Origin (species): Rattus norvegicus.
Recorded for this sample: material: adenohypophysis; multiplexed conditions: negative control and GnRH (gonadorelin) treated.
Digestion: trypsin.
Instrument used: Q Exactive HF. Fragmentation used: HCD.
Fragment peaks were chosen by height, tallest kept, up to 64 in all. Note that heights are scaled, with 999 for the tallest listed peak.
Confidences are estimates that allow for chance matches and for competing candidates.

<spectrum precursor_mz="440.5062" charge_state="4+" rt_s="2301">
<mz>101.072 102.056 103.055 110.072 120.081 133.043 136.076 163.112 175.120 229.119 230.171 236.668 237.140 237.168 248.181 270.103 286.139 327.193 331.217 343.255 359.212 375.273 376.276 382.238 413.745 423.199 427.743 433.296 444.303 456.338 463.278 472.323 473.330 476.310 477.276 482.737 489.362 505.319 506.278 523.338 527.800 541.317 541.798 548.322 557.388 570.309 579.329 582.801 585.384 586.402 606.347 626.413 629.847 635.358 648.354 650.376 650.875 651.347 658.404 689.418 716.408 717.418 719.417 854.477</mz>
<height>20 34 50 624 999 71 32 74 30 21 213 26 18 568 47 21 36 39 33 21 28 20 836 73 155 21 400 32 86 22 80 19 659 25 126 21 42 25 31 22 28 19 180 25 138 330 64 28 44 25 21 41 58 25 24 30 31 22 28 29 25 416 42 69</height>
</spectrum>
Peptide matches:
* [TMT6plex]-TIIC[Carbamidomethyl]HVEGFPK[TMT6plex] | 0.99
Modifications: a TMT 6/10/11-plex tag on the N-terminus, carbamidomethylation on C4 and a TMT 6/10/11-plex tag on K11; Molecular formula: C75[13C]8H133N17[15N]2O20S; Precursor error: +3.0 ppm; Share of listed intensity explained: 79%; Precursor neutral mass: 1757.996 Da; Residues the ladder does not order: none
Ions assigned: immonium F (120.08); y1 (376.28); y2 (473.33); immonium H (110.07); y2^2 (237.17); b4 (717.42); b5^2 (427.74); b8^2 (570.31); tag ion (230.17); b7^2 (541.80); b3 (557.39); b6^2 (477.28); b2 (444.30); immonium C(cam) (133.04); b5 (854.48); internal VEG (286.14); immonium E (102.06); b1 (331.22); internal VE (229.12); internal HVEG (423.20)